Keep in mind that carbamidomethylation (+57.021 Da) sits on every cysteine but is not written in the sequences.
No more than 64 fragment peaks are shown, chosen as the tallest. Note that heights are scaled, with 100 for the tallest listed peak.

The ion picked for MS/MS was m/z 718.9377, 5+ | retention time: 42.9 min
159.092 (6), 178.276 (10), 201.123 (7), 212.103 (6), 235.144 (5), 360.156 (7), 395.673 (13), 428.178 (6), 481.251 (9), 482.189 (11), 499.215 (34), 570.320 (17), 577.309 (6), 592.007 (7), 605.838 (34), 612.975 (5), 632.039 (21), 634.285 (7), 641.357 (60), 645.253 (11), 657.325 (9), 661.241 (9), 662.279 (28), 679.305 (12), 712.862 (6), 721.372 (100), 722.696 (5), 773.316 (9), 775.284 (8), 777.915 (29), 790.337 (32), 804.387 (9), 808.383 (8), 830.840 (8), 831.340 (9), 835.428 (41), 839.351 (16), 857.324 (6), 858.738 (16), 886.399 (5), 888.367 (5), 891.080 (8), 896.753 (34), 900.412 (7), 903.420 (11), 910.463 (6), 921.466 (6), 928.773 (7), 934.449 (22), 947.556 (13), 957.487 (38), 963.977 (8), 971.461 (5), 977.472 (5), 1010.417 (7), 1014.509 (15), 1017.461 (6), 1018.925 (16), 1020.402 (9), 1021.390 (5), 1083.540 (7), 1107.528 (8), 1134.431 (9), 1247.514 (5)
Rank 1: NPTDAYQLNYDMHNPFDICAASYRPIYRGK
Probability: 98%
PTMs: only the fixed ones | Calculated mass: 3589.6507 Da | Error: +0.4 ppm | Cleavages seen: 16 of 29 | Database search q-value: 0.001 | Protein: Coatomer subunit alpha (COPA, P53621) | Protein positions: 1151-1180 | Measured neutral mass: 3589.652 Da | Stretches of unproven order: N1-P2, T3-D4, D11-H13, P15-F16, S22-K30
Matched peaks: 721.37: y12(2+), 641.36: y11(2+), 835.43: y14(2+), 957.49: y16(2+), 896.75: y22(3+), 499.22: b5, 605.84: y10(2+), 790.34: b7, 777.92: y13(2+), 662.28: b6, 934.45: y23(3+), 570.32: y9(2+), 1018.93: b17(2+), 839.35: b14(2+), 858.74: y21(3+), 1014.51: y17(2+), 482.19: b5-NH3, 645.25: b6-NH3, 903.42: b8, 804.39: y20(3+), 773.32: b7-NH3, 481.25: y12(3+), 831.34: b14-NH3(2+) isotope, 830.84: b14-NH3(2+), 1010.42: b17-NH3(2+), 634.29: a6, 360.16: internal PFD, 428.18: b4, 1017.46: b9, 712.86: y12-NH3(2+), 212.10: b2, 886.40: b8-NH3

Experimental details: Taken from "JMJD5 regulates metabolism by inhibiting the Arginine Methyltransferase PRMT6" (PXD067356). The study's record names Homo sapiens and Mus musculus. Conditions of this sample: genotype: JMJD5 catalytically dead mutant. Digestion: trypsin. Instrument and fragmentation method: Orbitrap Fusion Lumos, HCD.